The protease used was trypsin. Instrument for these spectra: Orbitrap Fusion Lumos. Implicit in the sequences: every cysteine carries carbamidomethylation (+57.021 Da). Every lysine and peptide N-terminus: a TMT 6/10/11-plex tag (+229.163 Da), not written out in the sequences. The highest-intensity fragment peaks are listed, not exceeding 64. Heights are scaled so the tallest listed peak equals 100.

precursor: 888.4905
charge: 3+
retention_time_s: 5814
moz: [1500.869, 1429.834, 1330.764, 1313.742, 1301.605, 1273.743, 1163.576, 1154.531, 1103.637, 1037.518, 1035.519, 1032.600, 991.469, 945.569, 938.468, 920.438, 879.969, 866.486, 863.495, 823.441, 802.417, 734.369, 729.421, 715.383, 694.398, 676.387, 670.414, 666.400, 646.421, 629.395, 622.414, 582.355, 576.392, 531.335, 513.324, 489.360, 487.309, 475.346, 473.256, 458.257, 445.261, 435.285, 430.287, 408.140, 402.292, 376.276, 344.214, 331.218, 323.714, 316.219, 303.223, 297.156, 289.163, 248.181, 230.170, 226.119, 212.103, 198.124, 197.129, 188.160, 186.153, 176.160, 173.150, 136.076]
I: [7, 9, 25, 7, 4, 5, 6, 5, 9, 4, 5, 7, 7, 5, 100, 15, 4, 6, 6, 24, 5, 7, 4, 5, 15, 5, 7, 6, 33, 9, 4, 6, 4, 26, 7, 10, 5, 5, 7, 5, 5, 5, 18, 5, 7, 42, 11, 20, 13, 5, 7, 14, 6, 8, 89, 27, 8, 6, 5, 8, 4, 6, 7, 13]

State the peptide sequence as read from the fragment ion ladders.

At charge 3+, a precursor m/z of 888.4905 gives a neutral mass of 2662.450 Da.

y ions read from the C-terminal end; the starting point is water plus a proton (19.018):
y1 376.276: +357.258 = K(+229.16)
y3 646.421: +270.145 = a gap that could be N + R
y? 945.569: +299.148 = a gap that could be L/I + W
y? 1032.600: +87.031 = S
y? 1103.637: +71.037 = A
y? 1273.743: +170.106 = a gap that could be A + V, or G + L/I
y? 1330.764: +57.021 = G
y? 1429.834: +99.070 = V
y? 1500.869: +71.035 = A
Beyond the last y ion, up to the whole peptide (MH+): 1162.59 = residues not identified by this step

b ladder from the N-terminus, baseline proton = 1.007:
b1 331.218: +330.211 = T with the terminal +229.16
b2 430.287: +99.069 = V
b3 531.335: +101.048 = T
b4 694.398: +163.063 = Y
b5 823.441: +129.043 = E
b6 938.468: +115.027 = D
b7 1035.519: +97.051 = P
b8 1163.576: +128.057 = Q

What the steps support is TVTYEDPQAVG[170.106 Da]AS[299.148 Da][270.145 Da]K; they leave the rest open.

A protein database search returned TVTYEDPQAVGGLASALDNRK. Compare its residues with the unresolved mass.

GL weighs 170.106, for the gap of 170.106.
ALD weighs 299.148, for the gap of 299.148.
NR weighs 270.144, for the gap of 270.145.
Peptide mass: 2662.433 Da (calculated).

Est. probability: 0.99
Peaks accounted for: 938.47 b6, 230.17 whole tag, 376.28 y1, 646.42 y3, 226.12 internal-PQ, 531.34 b3, 1330.76 y11, 823.44 b5, 331.22 b1, 430.29 b2, 694.40 b4, 297.16 internal-PQA, 136.08 Imm-Y, 323.71 y3++, 629.40 y3-NH3, 1103.64 y8, 1429.83 y12, 402.29 a2, 1500.87 y13, 513.32 b3-H2O, 1032.60 y7, 1313.74 y11-NH3, 303.22 a1, 863.50 y15++, 1163.58 b8, 198.12 internal-PQ-CO, 666.40 a4, 1273.74 y10, 408.14 internal-YED, 676.39 b4-H2O, 945.57 y6, 1035.52 b7